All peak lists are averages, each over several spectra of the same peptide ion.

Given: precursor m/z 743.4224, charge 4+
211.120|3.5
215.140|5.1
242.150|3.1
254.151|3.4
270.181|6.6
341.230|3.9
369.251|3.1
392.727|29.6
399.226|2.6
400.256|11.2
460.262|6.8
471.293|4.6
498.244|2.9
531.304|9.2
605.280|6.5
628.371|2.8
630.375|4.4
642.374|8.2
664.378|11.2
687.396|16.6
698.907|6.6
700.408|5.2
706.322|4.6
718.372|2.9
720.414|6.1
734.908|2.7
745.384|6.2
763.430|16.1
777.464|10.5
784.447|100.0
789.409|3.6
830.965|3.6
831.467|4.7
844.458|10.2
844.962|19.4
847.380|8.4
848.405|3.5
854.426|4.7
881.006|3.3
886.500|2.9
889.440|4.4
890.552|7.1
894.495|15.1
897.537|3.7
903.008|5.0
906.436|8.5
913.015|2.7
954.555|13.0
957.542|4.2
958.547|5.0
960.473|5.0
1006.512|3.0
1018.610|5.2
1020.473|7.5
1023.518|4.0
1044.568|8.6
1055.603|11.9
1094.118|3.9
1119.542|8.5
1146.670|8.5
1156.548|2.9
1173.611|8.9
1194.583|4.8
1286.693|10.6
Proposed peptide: ARIPPELLQQHLEYVKTGLPGVAWVR
Match probability: 99%
Next best: none in contention
Matched intensity: 64%
Protein match: Uncharacterized protein YhiI (yhiI, P37626)
Protein's organism: Escherichia coli
Identified fragments:
b2-NH3: 211.120
int(LQ): 242.150
int(PGV): 254.151
b3: 341.230
y7 2+: 392.727
int(KTGL): 400.256
y3: 460.262
y4: 531.304
y5: 630.375
b11 2+: 642.374
b6: 664.378
y6: 687.396
b12 2+: 698.907
b13 2+: 763.430
b7: 777.464
y7: 784.447
b14 2+: 844.962
b8: 890.552
b15 2+: 894.495
y8: 897.537
y16 2+: 913.015
y9: 954.555
b16 2+: 958.547
b9: 1018.610
y10: 1055.603
b19 2+: 1094.118
b10: 1146.670

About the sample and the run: The sample was sourced from Escherichia coli. Fragmentation mode: HCD.